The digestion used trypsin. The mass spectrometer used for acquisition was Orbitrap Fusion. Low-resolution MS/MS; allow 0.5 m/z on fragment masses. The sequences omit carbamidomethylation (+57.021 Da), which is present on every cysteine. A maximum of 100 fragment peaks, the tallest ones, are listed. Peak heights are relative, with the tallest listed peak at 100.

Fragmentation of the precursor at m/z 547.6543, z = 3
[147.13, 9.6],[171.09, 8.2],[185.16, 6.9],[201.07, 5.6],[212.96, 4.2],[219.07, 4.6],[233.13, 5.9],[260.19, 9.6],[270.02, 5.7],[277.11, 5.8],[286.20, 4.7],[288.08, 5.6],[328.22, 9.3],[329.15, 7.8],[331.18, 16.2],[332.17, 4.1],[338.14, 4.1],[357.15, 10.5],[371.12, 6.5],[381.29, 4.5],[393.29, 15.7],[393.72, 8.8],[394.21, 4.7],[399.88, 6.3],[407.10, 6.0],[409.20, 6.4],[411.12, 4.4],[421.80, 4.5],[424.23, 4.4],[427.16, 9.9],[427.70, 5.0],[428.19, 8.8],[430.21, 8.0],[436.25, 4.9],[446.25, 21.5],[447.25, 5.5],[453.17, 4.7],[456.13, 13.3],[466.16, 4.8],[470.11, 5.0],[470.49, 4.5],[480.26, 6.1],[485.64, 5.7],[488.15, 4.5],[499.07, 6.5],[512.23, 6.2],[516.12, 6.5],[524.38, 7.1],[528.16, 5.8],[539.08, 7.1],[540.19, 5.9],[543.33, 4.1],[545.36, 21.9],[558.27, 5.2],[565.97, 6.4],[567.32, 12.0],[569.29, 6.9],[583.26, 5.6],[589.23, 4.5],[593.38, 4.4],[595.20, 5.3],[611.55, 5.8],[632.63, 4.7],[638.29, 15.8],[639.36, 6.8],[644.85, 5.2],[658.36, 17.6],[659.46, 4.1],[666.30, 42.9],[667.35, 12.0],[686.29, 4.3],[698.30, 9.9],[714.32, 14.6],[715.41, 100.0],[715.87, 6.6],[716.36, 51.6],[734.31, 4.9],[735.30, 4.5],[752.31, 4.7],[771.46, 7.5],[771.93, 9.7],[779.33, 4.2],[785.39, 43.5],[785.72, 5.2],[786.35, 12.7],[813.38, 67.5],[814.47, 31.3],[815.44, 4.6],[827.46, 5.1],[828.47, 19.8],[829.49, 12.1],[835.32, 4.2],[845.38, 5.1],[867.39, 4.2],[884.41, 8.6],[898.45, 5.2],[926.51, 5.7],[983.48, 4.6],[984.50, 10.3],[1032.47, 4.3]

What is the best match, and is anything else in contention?
1. VGNRPAAFLGLVDALK | 99%

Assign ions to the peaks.
y1 = 147.13 | y2 = 260.19 | y3 = 331.18 | y4 = 446.25 | y5 = 545.36 | y6 = 658.36 | y7 = 715.41 | y8 = 828.47 | y15^2 = 771.93 | b4 = 427.16 | b6 = 595.20 | b7 = 666.30 | b8 = 813.38 | b9 = 926.51 | b10 = 983.48 | y7-NH3 = 698.30 | b4-H2O = 409.20 | a6 = 567.32 | a7 = 638.29 | y4 isotope = 447.25 | y6 isotope = 659.46 | b7 isotope = 667.35 | b8 isotope = 814.47 | y8 isotope = 829.49

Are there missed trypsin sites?
No, none.

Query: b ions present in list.
b4, b6, b7, b8, b9 and b10.

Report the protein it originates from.
Glycosyltransferase RgtA/B/C/D-like domain-containing protein (Tery_1341, Q116B8), residues 415 to 430.

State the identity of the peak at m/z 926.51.
It is b9 at m/z 926.51: the first 9 residues (VGNRPAAFL), charge 1+.